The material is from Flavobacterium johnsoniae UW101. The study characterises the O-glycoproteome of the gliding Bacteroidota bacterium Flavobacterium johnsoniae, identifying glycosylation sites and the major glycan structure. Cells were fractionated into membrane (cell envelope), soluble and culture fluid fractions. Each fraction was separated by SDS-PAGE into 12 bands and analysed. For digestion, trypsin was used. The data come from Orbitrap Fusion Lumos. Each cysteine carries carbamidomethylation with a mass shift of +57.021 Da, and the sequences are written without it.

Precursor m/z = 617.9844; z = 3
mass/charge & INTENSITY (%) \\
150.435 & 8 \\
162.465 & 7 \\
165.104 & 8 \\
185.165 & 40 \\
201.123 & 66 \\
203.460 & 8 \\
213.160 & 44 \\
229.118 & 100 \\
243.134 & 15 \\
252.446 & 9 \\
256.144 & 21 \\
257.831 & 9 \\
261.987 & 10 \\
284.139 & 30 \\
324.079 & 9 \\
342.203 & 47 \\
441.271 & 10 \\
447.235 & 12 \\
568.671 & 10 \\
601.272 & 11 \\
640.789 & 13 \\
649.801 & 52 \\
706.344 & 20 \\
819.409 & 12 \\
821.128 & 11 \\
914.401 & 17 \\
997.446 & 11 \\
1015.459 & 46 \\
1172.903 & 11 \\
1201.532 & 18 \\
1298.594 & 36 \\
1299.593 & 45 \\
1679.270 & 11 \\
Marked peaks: 229.118 b2, 201.123 a2, 649.801 y10++, 342.203 b3, 1015.459 y8, 1299.593 y10 iso1, 213.160 internal-LV, 185.165 internal-LV-CO, 1298.594 y10, 284.139 y4-NH3++, 706.344 y11++, 1201.532 y9, 914.401 y7, 243.134 internal-EL, 640.789 y10-H2O++, 447.235 y3, 997.446 y8-H2O, 601.272 y9++, 441.271 b4
What it could be: {"VELVLPWTDNTHNWK": "50%", "VEIVLPWTDNTHNWK": "50%"}
Observed mass: 1850.931 Da